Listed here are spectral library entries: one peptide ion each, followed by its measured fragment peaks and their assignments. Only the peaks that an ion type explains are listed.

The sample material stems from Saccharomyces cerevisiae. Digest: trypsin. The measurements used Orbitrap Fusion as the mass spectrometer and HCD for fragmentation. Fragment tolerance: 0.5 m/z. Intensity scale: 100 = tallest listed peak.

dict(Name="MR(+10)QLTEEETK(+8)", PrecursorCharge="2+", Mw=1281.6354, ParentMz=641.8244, mz_values=np.array([137.01, 155.07, 256.14, 385.12, 632.80, 898.31, 1027.53, 1028.44]), intensity_values=np.array([100, 82, 90, 42, 43, 65, 71, 42]), assignment=["y1-H2O+", "y1+", "y2+", "y3+", "precursor-H2O++", "b7+", "b8+", "b8+ M+1"])
How sure: 99%

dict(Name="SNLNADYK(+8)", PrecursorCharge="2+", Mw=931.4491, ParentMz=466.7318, mz_values=np.array([136.09, 137.06, 155.03, 174.06, 185.01, 202.08, 298.13, 300.14, 315.13, 318.17, 414.20, 433.19, 504.20, 505.13, 601.26, 618.24, 619.23, 731.33, 732.35]), intensity_values=np.array([39, 50, 32, 12, 28, 83, 7, 13, 7, 100, 9, 26, 36, 9, 13, 46, 22, 48, 25]), assignment=["immonium Y", "y1-H2O+", "y1+", "a2+", "b2-NH3+", "b2+", "b3-NH3+", "y2-H2O+", "b3+", "y2+", "y7-H2O++", "y3+", "y4+", "y4+ M+1", "y5-NH3+", "y5+", "y5+ M+1", "y6+", "y6+ M+1"])
How sure: 99%

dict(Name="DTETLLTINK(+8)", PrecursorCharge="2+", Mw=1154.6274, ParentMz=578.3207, mz_values=np.array([189.09, 199.04, 217.05, 251.09, 269.07, 328.10, 382.22, 483.31, 569.52, 596.32, 709.38, 810.56]), intensity_values=np.array([100, 90, 92, 58, 52, 47, 40, 86, 68, 74, 56, 76]), assignment=["a2+", "b2-H2O+", "b2+", "y2-H2O+", "y2+", "b3-H2O+", "y3+", "y4+", "precursor-H2O++", "y5+", "y6+", "y7+"])
How sure: 99%

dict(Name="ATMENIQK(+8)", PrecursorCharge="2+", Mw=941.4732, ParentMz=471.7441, mz_values=np.array([137.05, 145.01, 155.05, 173.02, 510.26, 639.39, 640.34, 770.32]), intensity_values=np.array([91, 70, 62, 69, 38, 100, 51, 84]), assignment=["y1-H2O+", "a2+", "y1+", "b2+", "y4+", "y5+", "y5+ M+1", "y6+"])
How sure: 99%

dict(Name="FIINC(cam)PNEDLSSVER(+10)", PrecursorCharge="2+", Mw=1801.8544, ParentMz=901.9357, mz_values=np.array([185.07, 233.14, 243.07, 261.12, 314.16, 374.14, 488.20, 578.40, 587.18, 658.39, 700.31, 715.35, 815.34, 816.36, 1155.50, 1156.53]), intensity_values=np.array([28, 100, 25, 79, 15, 14, 18, 14, 23, 34, 23, 14, 26, 16, 64, 49]), assignment=["y1+", "a2+", "b2-H2O+", "b2+", "y2+", "b3+", "b4+", "y10++", "y5+", "y11++", "y6+", "y12++", "y7+", "y7+ M+1", "y10+", "y10+ M+1"])
How sure: 99%